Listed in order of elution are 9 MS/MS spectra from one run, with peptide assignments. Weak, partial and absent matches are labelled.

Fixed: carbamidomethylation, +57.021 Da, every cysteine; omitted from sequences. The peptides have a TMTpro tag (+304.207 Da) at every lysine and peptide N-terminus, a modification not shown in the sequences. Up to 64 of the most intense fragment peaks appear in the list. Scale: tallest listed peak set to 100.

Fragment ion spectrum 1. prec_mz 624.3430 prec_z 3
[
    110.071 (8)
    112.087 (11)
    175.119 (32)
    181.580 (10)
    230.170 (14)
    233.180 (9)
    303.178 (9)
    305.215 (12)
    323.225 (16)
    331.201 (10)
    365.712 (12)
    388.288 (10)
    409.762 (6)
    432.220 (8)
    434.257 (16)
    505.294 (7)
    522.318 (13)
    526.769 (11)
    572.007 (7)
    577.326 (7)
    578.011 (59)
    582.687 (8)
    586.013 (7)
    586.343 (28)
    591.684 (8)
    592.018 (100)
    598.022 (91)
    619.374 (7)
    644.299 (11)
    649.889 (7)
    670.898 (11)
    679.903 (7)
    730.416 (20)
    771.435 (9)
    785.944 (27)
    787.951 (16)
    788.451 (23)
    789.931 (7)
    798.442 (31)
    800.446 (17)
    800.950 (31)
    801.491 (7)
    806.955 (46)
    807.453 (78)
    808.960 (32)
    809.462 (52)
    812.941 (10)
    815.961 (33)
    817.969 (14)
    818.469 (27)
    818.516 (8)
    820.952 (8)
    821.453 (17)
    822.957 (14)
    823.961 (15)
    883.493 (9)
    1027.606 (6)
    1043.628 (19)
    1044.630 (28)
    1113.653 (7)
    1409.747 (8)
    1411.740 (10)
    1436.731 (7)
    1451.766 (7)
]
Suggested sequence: EARS[Phospho]PQPNKR
Confidence: 0.90
Could also be: -
Elemental formula: C64[13C]14H134N21[15N]4O25P
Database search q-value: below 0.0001
From protein: Serine/arginine repetitive matrix protein 1 (SRRM1, Q8IYB3)
Residues the ladder does not order: P5-Q6, P7-K9
Ions assigned: 175.119 y1; 818.516 y4; 409.762 y4^2; 1043.628 y6; 522.318 y6^2; 434.257 b1; 505.294 b2; 331.201 b3^2; 801.491 y4-NH3; 730.416 b4-H3PO4; 365.712 b4-H3PO4^2; 591.684 parent-H3PO4^3; 112.087 imm. R-NH3; 305.215 tag ion

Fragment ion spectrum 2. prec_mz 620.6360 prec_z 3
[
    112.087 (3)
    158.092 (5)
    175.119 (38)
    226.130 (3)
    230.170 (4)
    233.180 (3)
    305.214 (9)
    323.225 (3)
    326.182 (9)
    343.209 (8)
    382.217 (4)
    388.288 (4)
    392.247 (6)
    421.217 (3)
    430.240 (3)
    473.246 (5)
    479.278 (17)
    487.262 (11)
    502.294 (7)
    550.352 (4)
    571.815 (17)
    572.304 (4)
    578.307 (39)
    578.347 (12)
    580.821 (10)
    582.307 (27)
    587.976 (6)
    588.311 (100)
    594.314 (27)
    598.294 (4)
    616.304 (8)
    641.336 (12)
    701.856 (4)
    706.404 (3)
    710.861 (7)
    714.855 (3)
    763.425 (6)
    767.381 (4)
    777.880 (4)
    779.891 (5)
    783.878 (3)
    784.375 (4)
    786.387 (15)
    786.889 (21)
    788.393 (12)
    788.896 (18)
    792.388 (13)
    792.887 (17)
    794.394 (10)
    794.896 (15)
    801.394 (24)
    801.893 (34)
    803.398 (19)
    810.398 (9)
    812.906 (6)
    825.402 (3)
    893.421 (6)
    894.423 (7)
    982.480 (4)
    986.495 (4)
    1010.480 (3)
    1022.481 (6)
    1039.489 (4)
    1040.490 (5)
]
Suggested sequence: SSVQGASS[Phospho]REGSPAR
Confidence: 0.80
Could also be: SSVQGAS[Phospho]SREGSPAR (0.15)
These differ only in where the modification sits.
From protein: BAG family molecular chaperone regulator 3 (BAG3, O95817)
Ions assigned for the leading candidate: 175.119 y1; 343.209 y3; 430.240 y4; 487.262 y5; 616.304 y6; 392.247 b1; 479.278 b2; 578.347 b3; 706.404 b4; 763.425 b5; 158.092 y1-NH3; 326.182 y3-NH3; 598.294 y6-H2O; 421.217 y8-H3PO4^2; 550.352 a3; 587.976 parent-H3PO4^3; 112.087 imm. R-NH3; 305.214 tag ion

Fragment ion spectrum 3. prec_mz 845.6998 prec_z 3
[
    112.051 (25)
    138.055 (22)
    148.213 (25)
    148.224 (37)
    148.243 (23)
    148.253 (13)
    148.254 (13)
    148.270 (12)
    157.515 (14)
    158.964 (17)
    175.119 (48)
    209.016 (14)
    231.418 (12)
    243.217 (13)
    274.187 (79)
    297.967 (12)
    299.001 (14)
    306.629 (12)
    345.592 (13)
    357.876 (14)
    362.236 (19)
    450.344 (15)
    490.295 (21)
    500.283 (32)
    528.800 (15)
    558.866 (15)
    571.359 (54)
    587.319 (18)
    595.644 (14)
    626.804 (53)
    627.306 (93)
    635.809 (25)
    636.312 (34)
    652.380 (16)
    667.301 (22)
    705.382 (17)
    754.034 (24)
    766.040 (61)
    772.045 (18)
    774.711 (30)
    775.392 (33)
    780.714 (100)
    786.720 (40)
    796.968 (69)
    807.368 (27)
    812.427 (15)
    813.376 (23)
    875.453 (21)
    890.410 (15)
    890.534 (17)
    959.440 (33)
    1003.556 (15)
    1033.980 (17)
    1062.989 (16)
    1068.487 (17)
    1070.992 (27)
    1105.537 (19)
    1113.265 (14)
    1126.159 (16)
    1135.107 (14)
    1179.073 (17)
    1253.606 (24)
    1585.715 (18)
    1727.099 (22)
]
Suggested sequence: GQSQTS[Phospho]PDHRS[Phospho]DTSSPEVR
Confidence: 0.50
Could also be: GQSQT[Phospho]SPDHRS[Phospho]DTSSPEVR (0.40); GQS[Phospho]QTSPDHRS[Phospho]DTSSPEVR (0.10)
These differ only in where the modification sits.
From protein: Serine/arginine repetitive matrix protein 2 (SRRM2, Q9UQ35)
Ions assigned for the leading candidate: 175.119 y1; 274.187 y2; 500.283 y4; 587.319 y5; 775.392 y7; 362.236 b1; 490.295 b2; 705.382 b4; 959.440 y9-H3PO4; 626.804 y11-H3PO4^2; 875.453 b6-H3PO4

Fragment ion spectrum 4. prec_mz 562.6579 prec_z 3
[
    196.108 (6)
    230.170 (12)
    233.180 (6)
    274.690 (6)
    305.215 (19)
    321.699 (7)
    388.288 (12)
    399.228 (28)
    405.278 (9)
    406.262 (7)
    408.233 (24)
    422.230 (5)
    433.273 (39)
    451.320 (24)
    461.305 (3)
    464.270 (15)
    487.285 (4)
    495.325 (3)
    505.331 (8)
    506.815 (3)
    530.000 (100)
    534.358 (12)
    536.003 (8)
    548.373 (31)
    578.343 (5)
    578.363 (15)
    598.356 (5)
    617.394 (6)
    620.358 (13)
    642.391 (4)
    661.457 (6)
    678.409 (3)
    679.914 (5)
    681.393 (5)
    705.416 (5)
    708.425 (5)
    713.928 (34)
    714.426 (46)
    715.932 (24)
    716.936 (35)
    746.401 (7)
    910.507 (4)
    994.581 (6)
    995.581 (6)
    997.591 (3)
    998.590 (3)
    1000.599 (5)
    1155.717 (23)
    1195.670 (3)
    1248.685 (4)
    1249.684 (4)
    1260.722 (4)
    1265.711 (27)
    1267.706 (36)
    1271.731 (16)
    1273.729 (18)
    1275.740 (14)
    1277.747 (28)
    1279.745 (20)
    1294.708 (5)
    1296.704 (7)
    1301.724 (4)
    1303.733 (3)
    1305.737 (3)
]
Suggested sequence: QPS[Phospho]ATRLPK
Confidence: 0.95
Could also be: QPSAT[Phospho]RLPK (0.05)
These differ only in where the modification sits.
Elemental formula: C59[13C]14H127N16[15N]4O22P
Residues the ladder does not order: P2-S3, A4-R6
Ions assigned for the leading candidate: 451.320 y1; 548.373 y2; 274.690 y2^2; 661.457 y3; 495.325 y6^2; 433.273 b1; 1155.717 y8-H3PO4; 578.363 y8-H3PO4^2; 464.270 b6-H3PO4^2; 405.278 a1; 530.000 parent-H3PO4^3; 305.215 tag ion

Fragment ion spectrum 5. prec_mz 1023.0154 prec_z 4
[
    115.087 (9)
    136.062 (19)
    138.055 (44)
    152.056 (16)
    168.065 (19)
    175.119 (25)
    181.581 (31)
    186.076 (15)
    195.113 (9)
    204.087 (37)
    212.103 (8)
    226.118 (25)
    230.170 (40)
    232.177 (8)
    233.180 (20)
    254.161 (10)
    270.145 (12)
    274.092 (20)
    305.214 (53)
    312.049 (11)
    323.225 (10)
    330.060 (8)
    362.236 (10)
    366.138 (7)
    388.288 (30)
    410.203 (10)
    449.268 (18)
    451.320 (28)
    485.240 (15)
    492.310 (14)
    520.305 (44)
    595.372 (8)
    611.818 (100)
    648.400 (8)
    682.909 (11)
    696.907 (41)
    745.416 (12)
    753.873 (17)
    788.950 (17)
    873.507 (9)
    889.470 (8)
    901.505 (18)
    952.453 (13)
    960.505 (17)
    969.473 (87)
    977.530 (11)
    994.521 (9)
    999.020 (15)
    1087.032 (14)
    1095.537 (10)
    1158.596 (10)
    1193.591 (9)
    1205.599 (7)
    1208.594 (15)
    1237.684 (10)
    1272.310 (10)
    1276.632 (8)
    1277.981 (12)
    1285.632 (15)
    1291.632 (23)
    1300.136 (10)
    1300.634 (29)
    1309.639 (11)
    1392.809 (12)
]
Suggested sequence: GSAPQSGAKPSPQPATWVEGASS[Phospho]PRPPSSGAGPGSR
Confidence: 0.85
Could also be: -
Elemental formula: C160[13C]14H277N48[15N]4O59P
From protein: Zinc finger protein 219 (ZNF219, Q9P2Y4)
Residues the ladder does not order: P4-Q5, S6-G7, P10-S11, P12-Q13, P14-S23, P24-R25, P26-G34
Ions assigned: 175.119 y1; 969.473 y11; 485.240 y11^2; 611.818 y13^2; 362.236 b1; 449.268 b2; 520.305 b3; 745.416 b5; 889.470 b7; 960.505 b8; 1392.809 b9; 696.907 b9^2; 788.950 b11^2; 901.505 b13^2; 1276.632 b34^3; 952.453 y11-NH3; 1205.599 y13-NH3; 753.873 y17-H3PO4^2; 1095.537 y23-H3PO4^2; 1300.136 y27-H3PO4^2; 492.310 a3; 195.113 internal PP; 212.103 internal GPG; 226.118 internal PQ; 254.161 internal PR; 270.145 internal PAT; 410.203 internal PSPQ; 648.400 internal SGAK; 873.507 internal PQSGAK; 305.214 tag ion; 1300.634 y27-H3PO4^2 iso1

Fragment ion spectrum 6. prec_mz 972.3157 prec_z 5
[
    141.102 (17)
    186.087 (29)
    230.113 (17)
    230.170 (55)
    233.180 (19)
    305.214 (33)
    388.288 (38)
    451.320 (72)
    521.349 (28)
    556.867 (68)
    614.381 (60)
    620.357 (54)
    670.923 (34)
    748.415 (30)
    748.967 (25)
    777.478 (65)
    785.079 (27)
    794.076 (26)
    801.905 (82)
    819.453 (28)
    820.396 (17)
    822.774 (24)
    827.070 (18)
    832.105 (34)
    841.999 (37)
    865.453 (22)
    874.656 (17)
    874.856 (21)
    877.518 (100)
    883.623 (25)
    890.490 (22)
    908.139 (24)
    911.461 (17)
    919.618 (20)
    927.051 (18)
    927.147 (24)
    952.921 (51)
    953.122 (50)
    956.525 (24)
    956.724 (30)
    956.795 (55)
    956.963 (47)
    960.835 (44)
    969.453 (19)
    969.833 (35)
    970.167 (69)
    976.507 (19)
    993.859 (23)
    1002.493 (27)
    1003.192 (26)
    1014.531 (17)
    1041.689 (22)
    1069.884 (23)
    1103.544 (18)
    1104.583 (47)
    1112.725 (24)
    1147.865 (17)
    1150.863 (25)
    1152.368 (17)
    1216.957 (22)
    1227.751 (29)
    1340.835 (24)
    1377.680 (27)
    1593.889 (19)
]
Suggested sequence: SLDGAAAVDSADRS[Phospho]PRPTSAPAITQGQVAEGGVLDASAKK
Confidence: 0.75
Could also be: SLDGAAAVDSADRSPRPTS[Phospho]APAITQGQVAEGGVLDASAKK (0.05)
These differ only in where the modification sits.
Ions assigned for the leading candidate: 451.320 y1; 883.623 y2; 1041.689 y4; 521.349 y4^2; 1112.725 y5; 556.867 y5^2; 1227.751 y6; 614.381 y6^2; 1340.835 y7; 670.923 y7^2; 748.967 y9^2; 777.478 y10^2; 841.999 y11^2; 877.518 y12^2; 927.051 y13^2; 620.357 b3; 748.415 b5; 819.453 b6; 890.490 b7; 1104.583 b9; 1377.680 b12; 1002.493 b27^3; 801.905 b14-H3PO4^2; 186.087 internal QG; 230.113 internal TQ; 305.214 tag ion

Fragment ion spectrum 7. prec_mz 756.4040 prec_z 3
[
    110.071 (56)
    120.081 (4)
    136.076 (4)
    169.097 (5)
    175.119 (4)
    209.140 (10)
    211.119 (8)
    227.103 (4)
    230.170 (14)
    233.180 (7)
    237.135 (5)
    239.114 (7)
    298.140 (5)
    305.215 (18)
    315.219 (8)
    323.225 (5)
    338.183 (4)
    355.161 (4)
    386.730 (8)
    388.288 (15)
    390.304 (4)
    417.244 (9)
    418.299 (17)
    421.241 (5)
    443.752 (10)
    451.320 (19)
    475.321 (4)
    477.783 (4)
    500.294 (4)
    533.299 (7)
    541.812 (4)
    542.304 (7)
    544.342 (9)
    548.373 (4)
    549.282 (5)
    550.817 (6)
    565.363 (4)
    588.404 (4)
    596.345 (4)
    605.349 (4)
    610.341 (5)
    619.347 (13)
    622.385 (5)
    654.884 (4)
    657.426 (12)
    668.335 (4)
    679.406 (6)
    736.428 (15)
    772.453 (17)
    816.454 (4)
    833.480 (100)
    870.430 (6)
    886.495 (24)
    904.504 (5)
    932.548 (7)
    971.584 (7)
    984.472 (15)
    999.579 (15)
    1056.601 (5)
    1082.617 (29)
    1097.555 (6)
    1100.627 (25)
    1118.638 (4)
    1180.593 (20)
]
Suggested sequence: IGS[Phospho]LDNITHVPGGGNK
Confidence: 0.99
Could also be: -
Elemental formula: C83[13C]14H162N23[15N]4O32P
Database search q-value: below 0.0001
From protein: Microtubule-associated protein tau (MAPT, P10636)
Residues the ladder does not order: S3-D5, T8-H9
Ions assigned: 451.320 y1; 565.363 y2; 622.385 y3; 679.406 y4; 736.428 y5; 833.480 y6; 417.244 y6^2; 932.548 y7; 418.299 b1; 475.321 b2; 870.430 b5; 984.472 b6; 1097.555 b7; 668.335 b9^2; 816.454 y6-NH3; 544.342 b3-H3PO4; 657.426 b4-H3PO4; 772.453 b5-H3PO4; 886.495 b6-H3PO4; 999.579 b7-H3PO4; 1100.627 b8-H3PO4; 1180.593 b8-H2O; 619.347 b9-H3PO4^2; 390.304 a1; 209.140 internal HV-CO; 211.119 internal TH-CO; 237.135 internal HV; 239.114 internal TH; 338.183 internal THV; 110.071 imm. H; 305.215 tag ion

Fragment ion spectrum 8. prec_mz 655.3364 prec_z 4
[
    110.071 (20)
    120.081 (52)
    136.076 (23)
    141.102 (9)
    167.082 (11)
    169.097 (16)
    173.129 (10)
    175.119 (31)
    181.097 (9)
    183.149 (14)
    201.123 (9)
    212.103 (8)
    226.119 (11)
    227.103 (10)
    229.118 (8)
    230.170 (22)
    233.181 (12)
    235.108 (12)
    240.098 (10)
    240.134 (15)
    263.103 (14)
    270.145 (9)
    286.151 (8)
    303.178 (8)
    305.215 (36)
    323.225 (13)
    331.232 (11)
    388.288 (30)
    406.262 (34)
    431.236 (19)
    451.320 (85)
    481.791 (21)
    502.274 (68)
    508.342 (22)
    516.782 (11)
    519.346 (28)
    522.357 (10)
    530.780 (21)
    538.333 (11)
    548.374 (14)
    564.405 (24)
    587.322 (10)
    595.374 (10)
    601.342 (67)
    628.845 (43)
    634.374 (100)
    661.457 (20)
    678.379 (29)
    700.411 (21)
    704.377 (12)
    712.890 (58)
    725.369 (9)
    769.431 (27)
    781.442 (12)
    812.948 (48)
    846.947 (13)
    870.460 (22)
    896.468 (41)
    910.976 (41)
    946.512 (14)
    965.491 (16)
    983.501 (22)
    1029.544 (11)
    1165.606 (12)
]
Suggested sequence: HLLS[Phospho]PQLVQYQCGDSGK
Confidence: 0.90
Could also be: -
Elemental formula: C99[13C]14H183N26[15N]4O36PS
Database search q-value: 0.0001
From protein: Centrosomal protein of 72 kDa (CEP72, Q9P209)
Residues the ladder does not order: H1-Q6, V8-D14
Ions assigned: 451.320 y1; 508.342 y2; 595.374 y3; 530.780 b6^2; 587.322 b7^2; 983.501 y15-H3PO4^2; 481.791 b6-H3PO4^2; 538.333 b7-H3PO4^2; 110.071 imm. H; 136.076 imm. Y; 305.215 tag ion

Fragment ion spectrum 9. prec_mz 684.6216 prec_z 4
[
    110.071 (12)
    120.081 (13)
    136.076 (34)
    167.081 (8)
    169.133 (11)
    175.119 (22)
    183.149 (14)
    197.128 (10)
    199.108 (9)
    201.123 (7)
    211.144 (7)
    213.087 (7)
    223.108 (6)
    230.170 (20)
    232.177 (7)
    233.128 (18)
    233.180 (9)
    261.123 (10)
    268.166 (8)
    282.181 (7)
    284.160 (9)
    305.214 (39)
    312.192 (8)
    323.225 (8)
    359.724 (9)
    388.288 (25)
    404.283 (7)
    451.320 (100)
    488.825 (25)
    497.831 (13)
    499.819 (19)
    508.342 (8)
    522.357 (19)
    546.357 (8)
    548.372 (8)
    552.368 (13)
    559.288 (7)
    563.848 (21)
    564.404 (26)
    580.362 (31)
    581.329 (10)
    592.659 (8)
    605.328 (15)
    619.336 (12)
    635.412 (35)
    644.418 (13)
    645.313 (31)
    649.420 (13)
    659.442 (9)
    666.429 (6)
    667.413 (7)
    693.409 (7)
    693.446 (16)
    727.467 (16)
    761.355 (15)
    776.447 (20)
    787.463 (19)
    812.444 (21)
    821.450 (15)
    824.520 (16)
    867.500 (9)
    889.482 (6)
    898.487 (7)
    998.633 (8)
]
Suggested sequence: VIRPLDQPS[Phospho]SFDATPYIK
Confidence: 0.40
Could also be: VIRPLDQPSS[Phospho]FDATPYIK (0.40); VIRPLDQPSSFDAT[Phospho]PYIK (0.10)
These differ only in where the modification sits.
From protein: Cullin-associated NEDD8-dissociated protein 1 (CAND1, Q86VP6)
Ions assigned for the leading candidate: 451.320 y1; 564.404 y2; 727.467 y3; 824.520 y4; 404.283 b1; 998.633 b6; 499.819 b6^2; 563.848 b7^2; 821.450 b12-H3PO4^2; 120.081 imm. F; 136.076 imm. Y; 305.214 tag ion

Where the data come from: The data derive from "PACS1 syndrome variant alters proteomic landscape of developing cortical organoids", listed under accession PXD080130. Taxon: Homo sapiens. Proteins were cut into peptides with trypsin. MS instrument: Orbitrap Fusion Lumos | fragmentation: HCD.